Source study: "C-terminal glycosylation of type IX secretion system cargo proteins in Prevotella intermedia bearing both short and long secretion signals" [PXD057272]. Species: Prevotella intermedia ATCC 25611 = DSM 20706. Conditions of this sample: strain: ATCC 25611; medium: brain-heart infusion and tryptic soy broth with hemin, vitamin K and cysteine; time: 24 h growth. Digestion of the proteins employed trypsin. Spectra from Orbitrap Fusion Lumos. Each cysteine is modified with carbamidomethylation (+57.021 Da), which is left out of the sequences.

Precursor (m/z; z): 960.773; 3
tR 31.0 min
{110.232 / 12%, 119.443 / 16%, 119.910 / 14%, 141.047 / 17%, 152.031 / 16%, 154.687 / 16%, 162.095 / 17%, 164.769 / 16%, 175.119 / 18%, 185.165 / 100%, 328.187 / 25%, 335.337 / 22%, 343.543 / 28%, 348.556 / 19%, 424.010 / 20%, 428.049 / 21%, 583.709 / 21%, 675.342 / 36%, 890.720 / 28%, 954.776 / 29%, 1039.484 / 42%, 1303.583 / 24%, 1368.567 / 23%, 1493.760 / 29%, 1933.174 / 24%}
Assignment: VIDEQTYIDKKDDM[Oxidation]MSNYGVQSER (prob. 0.30) or VIDEQTYIDKKDDMM[Oxidation]SNYGVQSER (prob. 0.30) or other (prob. 0.40)
The doubt is over which residue is modified.
Peaks accounted for (first sequence): y1 at 175.119, a2 at 185.165, b3 at 328.187, y6 at 675.342, prec-18^3+ at 954.776, y9 at 1039.484